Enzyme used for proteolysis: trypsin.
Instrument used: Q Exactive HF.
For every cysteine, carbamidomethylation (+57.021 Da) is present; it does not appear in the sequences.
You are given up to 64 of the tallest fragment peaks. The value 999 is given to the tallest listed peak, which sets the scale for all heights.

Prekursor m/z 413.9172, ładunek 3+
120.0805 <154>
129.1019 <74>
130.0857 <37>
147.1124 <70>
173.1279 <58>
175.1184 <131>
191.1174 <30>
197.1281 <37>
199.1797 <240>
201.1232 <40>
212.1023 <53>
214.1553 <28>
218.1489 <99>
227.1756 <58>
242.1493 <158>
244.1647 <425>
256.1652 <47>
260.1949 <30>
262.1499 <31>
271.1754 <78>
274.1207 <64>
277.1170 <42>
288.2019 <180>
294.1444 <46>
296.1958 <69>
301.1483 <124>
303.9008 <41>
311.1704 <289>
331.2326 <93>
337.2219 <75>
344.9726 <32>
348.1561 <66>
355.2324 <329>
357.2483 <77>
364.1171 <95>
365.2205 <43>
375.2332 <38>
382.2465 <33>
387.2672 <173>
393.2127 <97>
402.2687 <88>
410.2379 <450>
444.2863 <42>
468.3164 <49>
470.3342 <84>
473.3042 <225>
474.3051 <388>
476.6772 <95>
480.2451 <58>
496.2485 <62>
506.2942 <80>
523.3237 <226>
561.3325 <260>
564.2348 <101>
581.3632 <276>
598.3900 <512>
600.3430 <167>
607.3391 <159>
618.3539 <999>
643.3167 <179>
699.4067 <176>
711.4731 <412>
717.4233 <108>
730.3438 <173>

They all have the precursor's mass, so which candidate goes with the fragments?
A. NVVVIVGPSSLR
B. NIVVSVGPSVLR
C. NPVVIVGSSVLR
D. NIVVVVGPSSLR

Best fit: C
b and y ions matched in the spectrum: 3 for A, 4 for B, 11 for C and 3 for D.

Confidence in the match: very high, 99%
Fragment annotation: {"y1": 175.1184, "int(PV)": 197.1281, "b2": 212.1023, "y2-NH3": 271.1754, "y2": 288.2019, "b3-NH3": 294.1444, "int(PVV)": 296.1958, "b3": 311.1704, "a4": 382.2465, "y3": 387.2672, "b4-NH3": 393.2127, "b4": 410.2379, "y4": 474.3051, "b5-NH3": 506.2942, "b5": 523.3237, "y5": 561.3325, "y6-H2O": 600.3430, "y6": 618.3539, "y7-H2O": 699.4067, "y7": 717.4233}